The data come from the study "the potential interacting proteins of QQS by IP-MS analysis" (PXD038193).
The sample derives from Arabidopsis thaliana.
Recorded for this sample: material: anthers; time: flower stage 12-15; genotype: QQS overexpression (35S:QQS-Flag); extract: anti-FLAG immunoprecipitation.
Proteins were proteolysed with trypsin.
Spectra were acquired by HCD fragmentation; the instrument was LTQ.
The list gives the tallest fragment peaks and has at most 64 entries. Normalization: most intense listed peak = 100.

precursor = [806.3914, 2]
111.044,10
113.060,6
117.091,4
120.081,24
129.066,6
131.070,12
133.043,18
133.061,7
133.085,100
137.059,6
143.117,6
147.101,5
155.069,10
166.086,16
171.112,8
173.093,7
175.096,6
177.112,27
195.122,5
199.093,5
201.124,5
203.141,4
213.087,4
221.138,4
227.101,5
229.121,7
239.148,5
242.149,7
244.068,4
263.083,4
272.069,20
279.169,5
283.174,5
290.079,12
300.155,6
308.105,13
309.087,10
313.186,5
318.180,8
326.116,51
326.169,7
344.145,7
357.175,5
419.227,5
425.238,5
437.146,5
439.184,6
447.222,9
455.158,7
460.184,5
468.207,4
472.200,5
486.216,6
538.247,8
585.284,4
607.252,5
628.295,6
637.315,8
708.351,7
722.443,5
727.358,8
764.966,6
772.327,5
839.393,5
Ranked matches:
1. VEDAGIAALFGLEC(cam)F: 99%
Mods: carbamidomethylation on C14 | Precursor mass error: +2.0 ppm | Intensity explained: 36% | Bond coverage: 9 of 14 | Termini: one end was not made by the enzyme | Order not shown by the fragments: V1-E2, A4-G5, F10-L12
Fragment matches: y2 326.116, immonium F 120.081, immonium C(cam) 133.043, y1 166.086, y2-H2O 308.105, internal FGLE 447.222, internal LFG 318.180, b8 727.358, b2 229.121, internal AGI 242.149, y3 455.158, b3 344.145, internal GLE 300.155, internal DAGI 357.175, y6 772.327, b5 472.200, a2 201.124, internal AGIA 313.186, y3-H2O 437.146, internal GLEC(cam) 460.184, y5-H2O 607.252, b6 585.284